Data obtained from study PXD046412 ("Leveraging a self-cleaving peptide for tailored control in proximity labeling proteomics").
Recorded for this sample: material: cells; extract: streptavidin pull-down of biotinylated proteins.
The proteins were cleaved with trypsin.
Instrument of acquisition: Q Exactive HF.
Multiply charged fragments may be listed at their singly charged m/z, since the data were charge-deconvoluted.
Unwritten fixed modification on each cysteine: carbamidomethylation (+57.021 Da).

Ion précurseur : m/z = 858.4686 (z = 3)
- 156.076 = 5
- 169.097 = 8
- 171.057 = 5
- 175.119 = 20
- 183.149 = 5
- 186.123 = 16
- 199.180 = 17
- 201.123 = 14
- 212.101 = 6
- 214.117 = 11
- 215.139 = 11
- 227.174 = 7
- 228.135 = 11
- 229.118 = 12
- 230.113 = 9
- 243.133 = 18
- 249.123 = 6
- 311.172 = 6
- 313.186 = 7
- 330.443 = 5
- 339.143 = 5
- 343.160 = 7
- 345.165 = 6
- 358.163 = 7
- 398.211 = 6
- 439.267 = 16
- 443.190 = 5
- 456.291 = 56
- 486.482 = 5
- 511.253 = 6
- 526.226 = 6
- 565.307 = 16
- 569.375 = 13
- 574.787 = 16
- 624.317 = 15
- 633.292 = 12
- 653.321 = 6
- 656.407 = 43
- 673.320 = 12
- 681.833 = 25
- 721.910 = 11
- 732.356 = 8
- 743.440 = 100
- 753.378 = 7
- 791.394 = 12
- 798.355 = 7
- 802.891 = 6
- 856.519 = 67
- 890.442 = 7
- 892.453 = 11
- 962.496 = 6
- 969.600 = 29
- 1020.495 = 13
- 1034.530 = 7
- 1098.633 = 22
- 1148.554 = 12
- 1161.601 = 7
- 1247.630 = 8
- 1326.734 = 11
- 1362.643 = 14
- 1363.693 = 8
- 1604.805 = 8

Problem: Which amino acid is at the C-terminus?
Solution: Arginine, R.

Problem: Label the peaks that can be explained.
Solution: y1+ (175.119), y4+ (456.291), y5+ (569.375), y6+ (656.407), y7+ (743.440), y8+ (856.519), y9+ (969.600), y10+ (1098.633), y12+ (1326.734), b2+ (227.174), b5+ (565.307), b7+ (791.394), b8+ (892.453), b9+ (1020.495), b10+ (1148.554), b10++ (574.787), b11+ (1247.630), b11++ (624.317), b12+ (1362.643), b12++ (681.833), b14+ (1604.805), b14++ (802.891), y4-NH3+ (439.267), b12-NH3++ (673.320), a2+ (199.180), int PA (169.097), int LS (201.123), int NP (212.101), int IE-CO (215.139), int QV (228.135), int DI (229.118), int TQ (230.113), int IE (243.133), int QVD (343.160)

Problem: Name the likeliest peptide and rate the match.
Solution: ILSHNPETQQVDIEILSSLPALR
P(correct): 99%

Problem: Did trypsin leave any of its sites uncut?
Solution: None were missed.

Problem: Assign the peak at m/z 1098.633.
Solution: Peak at m/z 1098.633, assigned y10+: the last 10 residues (EILSSLPALR), charge 1+.